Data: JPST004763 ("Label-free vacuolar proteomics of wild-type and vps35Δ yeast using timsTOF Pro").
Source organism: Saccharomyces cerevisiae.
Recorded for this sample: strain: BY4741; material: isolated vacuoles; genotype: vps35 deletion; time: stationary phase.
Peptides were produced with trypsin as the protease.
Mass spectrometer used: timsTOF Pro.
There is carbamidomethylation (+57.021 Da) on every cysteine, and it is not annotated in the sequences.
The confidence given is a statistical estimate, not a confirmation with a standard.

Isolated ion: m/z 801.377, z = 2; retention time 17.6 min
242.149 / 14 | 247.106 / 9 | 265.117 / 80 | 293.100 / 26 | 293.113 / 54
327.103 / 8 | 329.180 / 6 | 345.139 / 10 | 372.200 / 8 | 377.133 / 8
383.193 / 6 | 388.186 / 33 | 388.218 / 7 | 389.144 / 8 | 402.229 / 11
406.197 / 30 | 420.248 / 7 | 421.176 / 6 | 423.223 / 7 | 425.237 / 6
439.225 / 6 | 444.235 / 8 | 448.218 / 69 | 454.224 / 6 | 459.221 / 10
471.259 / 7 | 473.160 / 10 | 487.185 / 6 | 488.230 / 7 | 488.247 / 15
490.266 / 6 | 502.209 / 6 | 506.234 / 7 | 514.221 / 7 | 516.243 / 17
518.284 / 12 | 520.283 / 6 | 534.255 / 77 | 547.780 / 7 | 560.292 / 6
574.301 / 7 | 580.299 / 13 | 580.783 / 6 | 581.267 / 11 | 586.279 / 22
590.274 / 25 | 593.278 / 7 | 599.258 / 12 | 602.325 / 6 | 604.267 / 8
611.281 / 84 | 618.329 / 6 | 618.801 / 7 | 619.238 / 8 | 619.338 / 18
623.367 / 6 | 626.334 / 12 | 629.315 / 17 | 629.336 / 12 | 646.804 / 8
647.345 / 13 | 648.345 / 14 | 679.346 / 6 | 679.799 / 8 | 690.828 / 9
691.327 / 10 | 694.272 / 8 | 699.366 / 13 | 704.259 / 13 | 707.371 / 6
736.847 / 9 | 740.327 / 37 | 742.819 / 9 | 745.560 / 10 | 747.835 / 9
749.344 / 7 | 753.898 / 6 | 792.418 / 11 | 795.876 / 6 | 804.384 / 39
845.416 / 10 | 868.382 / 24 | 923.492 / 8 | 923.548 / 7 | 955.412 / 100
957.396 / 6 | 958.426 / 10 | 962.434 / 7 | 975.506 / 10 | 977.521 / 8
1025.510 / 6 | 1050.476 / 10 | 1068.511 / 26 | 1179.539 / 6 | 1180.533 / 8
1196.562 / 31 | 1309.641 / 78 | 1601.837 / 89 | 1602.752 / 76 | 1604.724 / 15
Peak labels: {"y3": 448.218, "y4": 611.281, "y5": 740.327, "y6": 868.382, "y7": 955.412, "y8": 1068.511, "y9": 1196.562, "y10": 1309.641, "y11^2": 736.847, "b2": 293.113, "b3": 406.197, "b4": 534.255, "b5": 647.345, "y4-H2O": 593.278, "y8-H2O": 1050.476, "y9-NH3": 1179.539, "y9-NH3^2": 590.274, "y10-NH3^2": 646.804, "b3-H2O": 388.186, "b4-H2O": 516.243, "b5-H2O": 629.336, "a2": 265.117, "internal-IQ": 242.149, "internal-QLS": 329.180, "internal-SQE": 345.139, "y9-NH3+i": 1180.533}
Top hit: EYIQLSQEYWDK, probability 99%
Modifications: none | Share of listed intensity explained: 51% | Protein match: Serine/threonine-protein kinase KIN2 (KIN2, P13186) | Position in protein: 432-443 | Taxon: Saccharomyces cerevisiae | Neutral mass: 1600.739 Da | Order not fixed by the main ion series: W10-K12